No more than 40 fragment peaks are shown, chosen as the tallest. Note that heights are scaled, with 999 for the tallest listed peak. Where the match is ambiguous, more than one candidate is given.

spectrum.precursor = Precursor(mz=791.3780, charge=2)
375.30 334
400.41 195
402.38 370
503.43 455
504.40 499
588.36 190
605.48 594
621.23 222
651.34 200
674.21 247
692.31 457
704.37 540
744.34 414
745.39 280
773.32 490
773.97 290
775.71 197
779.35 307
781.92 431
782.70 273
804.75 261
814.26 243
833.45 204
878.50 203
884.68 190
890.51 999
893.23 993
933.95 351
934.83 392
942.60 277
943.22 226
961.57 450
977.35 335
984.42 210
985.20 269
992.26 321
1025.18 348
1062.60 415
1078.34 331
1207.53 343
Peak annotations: 375.30 = y(3) +TVR, 504.40 = y(4) +E, 605.48 = y(5) +T, 704.37 = y(6) +V, 833.45 = y(7) +E, 890.51 = y(8) +G, 961.57 = y(9) +A, 1062.60 = y(10) +T, 621.23 = b(5), 692.31 = b(6) +A, 878.50 = b(8) +GE, 977.35 = b(9) +V, 1207.53 = b(11) +TE, 588.36 = y(5)-NH3, 651.34 = y(12)-H2O(2+), 674.21 = b(6)-H2O
Suggested sequence: DFEQTAGEVTETVR
Probability: 0.99
PTMs: none
Molecular formula: C66H104N18O27
Calculated mass: 1580.7318 Da
Explained intensity: 43%
Cleavages seen: 8 of 13
Residues the ladder does not order: D1-Q4, T12-R14

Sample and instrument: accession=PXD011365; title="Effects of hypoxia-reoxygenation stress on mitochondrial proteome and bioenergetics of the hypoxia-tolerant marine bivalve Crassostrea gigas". This sample is of Magallana gigas origin. Sample details: material: gill mitochondria. The proteins underwent trypsin digestion. Note that fragmentation was by CID. Expect fragment mass errors of up to 0.5 m/z.